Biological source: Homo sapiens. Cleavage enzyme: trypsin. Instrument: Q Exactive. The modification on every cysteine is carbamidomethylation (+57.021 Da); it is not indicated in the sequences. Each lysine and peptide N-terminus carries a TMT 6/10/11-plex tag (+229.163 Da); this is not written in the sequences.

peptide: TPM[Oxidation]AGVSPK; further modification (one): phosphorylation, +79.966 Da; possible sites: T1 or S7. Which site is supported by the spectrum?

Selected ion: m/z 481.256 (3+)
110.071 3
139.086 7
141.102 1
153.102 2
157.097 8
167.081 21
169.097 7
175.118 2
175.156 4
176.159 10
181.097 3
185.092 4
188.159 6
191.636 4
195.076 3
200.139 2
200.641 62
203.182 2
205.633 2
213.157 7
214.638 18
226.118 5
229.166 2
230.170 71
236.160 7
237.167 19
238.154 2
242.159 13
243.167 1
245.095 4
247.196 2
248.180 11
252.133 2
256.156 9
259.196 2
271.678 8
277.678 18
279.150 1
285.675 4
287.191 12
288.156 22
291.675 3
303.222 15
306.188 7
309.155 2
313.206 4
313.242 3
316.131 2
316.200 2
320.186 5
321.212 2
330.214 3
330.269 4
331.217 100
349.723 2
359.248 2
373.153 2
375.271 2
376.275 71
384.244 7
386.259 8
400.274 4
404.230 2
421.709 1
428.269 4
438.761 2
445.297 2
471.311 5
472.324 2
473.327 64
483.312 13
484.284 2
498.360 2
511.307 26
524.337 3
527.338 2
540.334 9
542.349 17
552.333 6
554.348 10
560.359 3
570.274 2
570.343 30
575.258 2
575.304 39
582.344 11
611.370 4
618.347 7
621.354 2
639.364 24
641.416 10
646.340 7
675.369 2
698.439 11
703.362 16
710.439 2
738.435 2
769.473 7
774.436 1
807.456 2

Placement on S7 fits b_1 at 331.217, b_3 at 575.304 and b_5 at 703.362; placement on T1 does not. The site turns out to be S7: TPM[Oxidation]AGVS[Phospho]PK.

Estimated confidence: firm
Fragment annotation: [(230.170, "cleaved tag"), (237.167, "y_2++"), (271.678, "y_3-H3PO4++"), (303.222, "a_1"), (316.131, "internal-PM[Oxidation]A"), (321.212, "y_4-H3PO4++"), (331.217, "b_1"), (349.723, "y_5-H3PO4++"), (359.248, "y_1-NH3"), (373.153, "internal-PM[Oxidation]AG"), (376.275, "y_1"), (400.274, "a_2"), (428.269, "b_2"), (473.327, "y_2"), (511.307, "b_3-CH4SO"), (542.349, "y_3-H3PO4"), (575.304, "b_3"), (582.344, "b_4-CH4SO"), (618.347, "a_4"), (639.364, "b_5-CH4SO"), (641.416, "y_4-H3PO4"), (646.340, "b_4"), (675.369, "a_5"), (698.439, "y_5-H3PO4"), (703.362, "b_5"), (738.435, "b_6-CH4SO"), (769.473, "y_6-H3PO4")]